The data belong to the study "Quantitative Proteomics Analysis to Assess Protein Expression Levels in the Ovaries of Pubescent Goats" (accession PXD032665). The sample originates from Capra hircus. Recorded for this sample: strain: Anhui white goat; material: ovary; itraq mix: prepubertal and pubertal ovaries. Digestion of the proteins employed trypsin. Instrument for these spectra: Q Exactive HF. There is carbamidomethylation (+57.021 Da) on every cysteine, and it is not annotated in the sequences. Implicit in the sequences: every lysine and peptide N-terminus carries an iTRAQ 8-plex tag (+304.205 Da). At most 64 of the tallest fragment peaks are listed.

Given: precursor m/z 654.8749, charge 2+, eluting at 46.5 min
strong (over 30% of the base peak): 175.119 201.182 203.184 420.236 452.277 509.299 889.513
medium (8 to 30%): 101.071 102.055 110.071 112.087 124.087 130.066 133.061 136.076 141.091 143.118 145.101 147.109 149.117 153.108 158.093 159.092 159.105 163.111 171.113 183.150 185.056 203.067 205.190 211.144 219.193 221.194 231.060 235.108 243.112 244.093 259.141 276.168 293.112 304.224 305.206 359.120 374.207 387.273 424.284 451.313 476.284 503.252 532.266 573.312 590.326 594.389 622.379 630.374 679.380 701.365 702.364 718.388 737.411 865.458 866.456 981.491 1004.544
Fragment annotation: 175.119 y(1) | 387.273 y(3) | 679.380 y(5) | 889.513 y(7) | 420.236 b(1) | 630.374 b(3) | 158.093 y(1)-NH3 | 374.207 int. PLY | 503.252 int. PLYE | 102.055 E immonium | 112.087 R-NH3 immonium | 136.076 Y immonium
Top candidate: DPLYEIVR
Chance of being right: 80%
Likely co-fragmented peptide: FGIDDQDFQNSLTR, 3+, precursor 653.99. Ions: 276.168 y(2) | 476.284 y(4) | 509.299 b(2) | 590.326 y(5) | 718.388 y(6) | 737.411 b(4) | 865.458 y(7)